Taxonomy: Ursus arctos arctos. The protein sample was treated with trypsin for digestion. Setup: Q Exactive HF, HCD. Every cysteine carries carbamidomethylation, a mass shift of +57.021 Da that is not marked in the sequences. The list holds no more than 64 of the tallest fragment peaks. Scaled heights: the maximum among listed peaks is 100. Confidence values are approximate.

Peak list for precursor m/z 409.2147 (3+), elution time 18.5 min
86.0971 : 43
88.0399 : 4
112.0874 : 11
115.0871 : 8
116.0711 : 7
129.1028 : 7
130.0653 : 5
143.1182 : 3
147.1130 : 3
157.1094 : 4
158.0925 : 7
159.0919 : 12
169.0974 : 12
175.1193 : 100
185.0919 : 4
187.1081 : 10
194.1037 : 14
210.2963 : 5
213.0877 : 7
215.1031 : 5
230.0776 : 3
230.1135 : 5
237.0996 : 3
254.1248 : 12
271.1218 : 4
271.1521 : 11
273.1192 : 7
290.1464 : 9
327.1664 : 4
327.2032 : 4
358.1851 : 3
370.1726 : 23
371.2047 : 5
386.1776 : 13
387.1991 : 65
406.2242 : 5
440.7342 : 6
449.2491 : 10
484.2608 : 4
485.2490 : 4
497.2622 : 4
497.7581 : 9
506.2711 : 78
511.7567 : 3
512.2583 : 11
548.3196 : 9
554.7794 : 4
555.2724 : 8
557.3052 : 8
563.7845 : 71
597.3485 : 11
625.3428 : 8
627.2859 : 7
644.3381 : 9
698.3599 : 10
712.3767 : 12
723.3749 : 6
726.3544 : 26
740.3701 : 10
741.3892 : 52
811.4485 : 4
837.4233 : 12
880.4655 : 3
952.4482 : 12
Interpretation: VN(deam)NRPSGIPDR
Conf.: firm, 99%
Mods: deamidation on N2
Formula: C50H84N18O18
Precursor mass error: +1.0 ppm
Matched intensity: 75%
Bond coverage: 10 of 10
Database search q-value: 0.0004
Observed mass: 1224.622 Da
Order not shown by the fragments: none
Fragment matches:
86.0971,Imm-L/I
88.0399,Imm-D
112.0874,Imm-R-NH3
157.1094,y_1-H2O
158.0925,y_1-NH3
175.1193,y_1
185.0919,PS internal
187.1081,a_2
194.1037,y_3++
213.0877,PD internal
215.1031,b_2
230.0776,N(deam)N internal
271.1521,NR internal
273.1192,y_2-NH3
290.1464,y_2
370.1726,y_3-NH3
386.1776,N(deam)NR internal
387.1991,y_3
440.7342,y_8-NH3++
449.2491,y_8++
485.2490,b_4
497.2622,y_9-H2O++
497.7581,y_9-NH3++
506.2711,y_9++
554.7794,y_10-H2O++
555.2724,y_10-NH3++
557.3052,y_5
563.7845,y_10++
644.3381,y_6
698.3599,a_7
723.3749,y_7-H2O
726.3544,b_7
741.3892,y_7
880.4655,y_8-NH3